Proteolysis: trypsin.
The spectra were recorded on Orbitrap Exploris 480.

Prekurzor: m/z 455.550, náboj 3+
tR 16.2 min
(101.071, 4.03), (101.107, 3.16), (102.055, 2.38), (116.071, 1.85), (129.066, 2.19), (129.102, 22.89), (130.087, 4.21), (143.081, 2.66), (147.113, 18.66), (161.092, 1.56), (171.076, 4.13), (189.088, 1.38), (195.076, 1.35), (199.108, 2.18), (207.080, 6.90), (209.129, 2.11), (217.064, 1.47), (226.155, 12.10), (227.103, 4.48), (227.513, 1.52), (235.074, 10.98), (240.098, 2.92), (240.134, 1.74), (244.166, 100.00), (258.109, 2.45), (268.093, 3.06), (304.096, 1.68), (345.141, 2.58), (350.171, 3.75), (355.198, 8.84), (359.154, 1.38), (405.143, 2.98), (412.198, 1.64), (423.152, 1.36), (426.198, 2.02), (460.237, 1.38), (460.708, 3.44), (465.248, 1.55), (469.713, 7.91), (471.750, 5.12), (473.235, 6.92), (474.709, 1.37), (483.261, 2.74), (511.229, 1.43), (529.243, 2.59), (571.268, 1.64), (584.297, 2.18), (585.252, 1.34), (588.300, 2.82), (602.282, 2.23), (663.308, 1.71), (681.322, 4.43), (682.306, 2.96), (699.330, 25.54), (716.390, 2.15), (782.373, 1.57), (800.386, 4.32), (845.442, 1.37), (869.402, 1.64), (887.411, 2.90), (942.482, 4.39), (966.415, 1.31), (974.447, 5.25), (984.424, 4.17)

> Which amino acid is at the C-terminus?
Lysine, symbol K.

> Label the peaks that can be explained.
147.113 = y1 +K, 244.166 = y2 +P, 460.237 = y4 +TD, 588.300 = y5 +Q, 716.390 = y6 +K, 845.442 = y7 +E, 942.482 = y8 +P, 471.750 = y8++, 235.074 = b2 +M(ox)S, 423.152 = b4 +ST, 129.102 = y1-H2O, 130.087 = y1-NH3, 226.155 = y2-H2O, 571.268 = y5-NH3, 171.076 = b2-CH4SO, 217.064 = b2-H2O, 258.109 = b3-CH4SO, 304.096 = b3-H2O, 359.154 = b4-CH4SO, 405.143 = b4-H2O, 585.252 = b6-CH4SO, 207.080 = a2, 161.092 = int(ST-CO), 189.088 = int(ST), 199.108 = int(TP), 227.103 = int(PE), 345.141 = int(QTD), 355.198 = int(PEK), 473.235 = int(KQTD), 699.330 = int(PEKQTD), 101.071 = imm(Q), 101.107 = imm(K), 102.055 = imm(E)

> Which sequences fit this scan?
  M(ox)SSTPEKQTDPK (0.99)